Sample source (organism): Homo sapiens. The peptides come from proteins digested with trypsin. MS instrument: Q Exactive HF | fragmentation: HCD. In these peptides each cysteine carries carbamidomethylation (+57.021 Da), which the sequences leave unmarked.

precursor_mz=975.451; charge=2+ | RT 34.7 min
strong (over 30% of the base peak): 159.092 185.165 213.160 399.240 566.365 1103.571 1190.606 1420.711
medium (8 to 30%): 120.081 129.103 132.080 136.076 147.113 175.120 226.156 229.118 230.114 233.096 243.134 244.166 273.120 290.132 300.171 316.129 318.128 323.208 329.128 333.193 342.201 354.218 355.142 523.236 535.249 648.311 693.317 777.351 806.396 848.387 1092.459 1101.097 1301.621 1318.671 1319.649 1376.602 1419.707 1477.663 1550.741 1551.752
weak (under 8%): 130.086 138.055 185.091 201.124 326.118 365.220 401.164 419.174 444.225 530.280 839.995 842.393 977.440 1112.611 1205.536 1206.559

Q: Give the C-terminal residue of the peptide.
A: Lysine, i.e. K.

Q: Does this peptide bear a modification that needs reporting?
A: No, none to report.

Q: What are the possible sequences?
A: VLEMTGNIDEAEWEWK
Est. probability: 0.99

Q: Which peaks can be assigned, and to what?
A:
147.11,y1
333.19,y2
648.31,y4
777.35,y5
848.39,y6
977.44,y7
1092.46,y8
1205.54,y9
1376.60,y11
1477.66,y12
213.16,b2
342.20,b3
129.10,y1-18
130.09,y1-17
444.23,y3-18
185.17,a2
273.12,TGN internal
159.09,immonium W